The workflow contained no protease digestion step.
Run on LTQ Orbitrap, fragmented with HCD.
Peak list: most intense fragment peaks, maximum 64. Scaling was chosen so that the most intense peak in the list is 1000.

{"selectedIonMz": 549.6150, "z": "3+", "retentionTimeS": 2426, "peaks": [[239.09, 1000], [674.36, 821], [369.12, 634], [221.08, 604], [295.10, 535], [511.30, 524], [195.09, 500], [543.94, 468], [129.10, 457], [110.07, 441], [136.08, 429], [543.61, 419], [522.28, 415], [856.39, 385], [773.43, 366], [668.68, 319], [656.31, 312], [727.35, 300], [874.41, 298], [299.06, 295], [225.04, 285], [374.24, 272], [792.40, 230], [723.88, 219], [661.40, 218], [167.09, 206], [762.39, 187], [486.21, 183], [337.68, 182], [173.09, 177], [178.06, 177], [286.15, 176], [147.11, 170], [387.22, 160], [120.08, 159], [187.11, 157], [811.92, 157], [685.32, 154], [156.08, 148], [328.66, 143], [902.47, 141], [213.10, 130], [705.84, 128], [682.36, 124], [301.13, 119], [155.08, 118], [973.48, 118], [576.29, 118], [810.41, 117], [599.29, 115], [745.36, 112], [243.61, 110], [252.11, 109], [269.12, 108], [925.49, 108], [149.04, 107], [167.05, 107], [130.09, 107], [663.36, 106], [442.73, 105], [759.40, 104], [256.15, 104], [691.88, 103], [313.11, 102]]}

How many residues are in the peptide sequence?
Number of residues: 14.

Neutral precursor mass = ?
The expression (m/z − 1.00728) × 3 evaluates to 1645.823 Da.

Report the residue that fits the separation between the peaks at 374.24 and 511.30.
The spacing comes out at 137.06. That corresponds to histidine (H), residue mass 137.06.

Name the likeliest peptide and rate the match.
EAM[Oxidation]RIGAEVYHNLK - confident, 99%

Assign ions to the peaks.
y_5 = 674.36, y_4 = 511.30, p-NH3(3+) = 543.94, y_1-H2O = 129.10, H immonium = 110.07, Y immonium = 136.08, p-H2O(3+) = 543.61, b_8-H2O = 856.39, y_6 = 773.43, b_6-H2O = 656.31, b_7-H2O = 727.35, b_8 = 874.41, y_3 = 374.24, y_12(2+) = 723.88, b_4-H2O = 486.21, y_5(2+) = 337.68, a_2 = 173.09, y_1 = 147.11, y_6(2+) = 387.22, b_12-H2O(2+) = 685.32, b_6-H2O(2+) = 328.66, y_7 = 902.47, int YH = 301.13, b_9 = 973.48, b_8-CH4SO = 810.41, b_5-H2O = 599.29, b_7 = 745.36, b_4-H2O(2+) = 243.61, int HN = 252.11, y_1-NH3 = 130.09, y_7-H2O(2+) = 442.73, y_13(2+) = 759.40, y_4(2+) = 256.15, y_12-CH4SO(2+) = 691.88

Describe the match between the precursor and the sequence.
That is an error of -0.9 ppm, since the calculated m/z is 549.6155.

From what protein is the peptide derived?
Alpha-enolase (ENO1, P06733), residues 180 to 193.

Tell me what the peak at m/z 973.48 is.
m/z 973.48: b_9, the first 9 residues (EAMRIGAEV), charge 1+.

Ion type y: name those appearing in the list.
y1, y3, y4, y5, y6, y7, y12 and y13.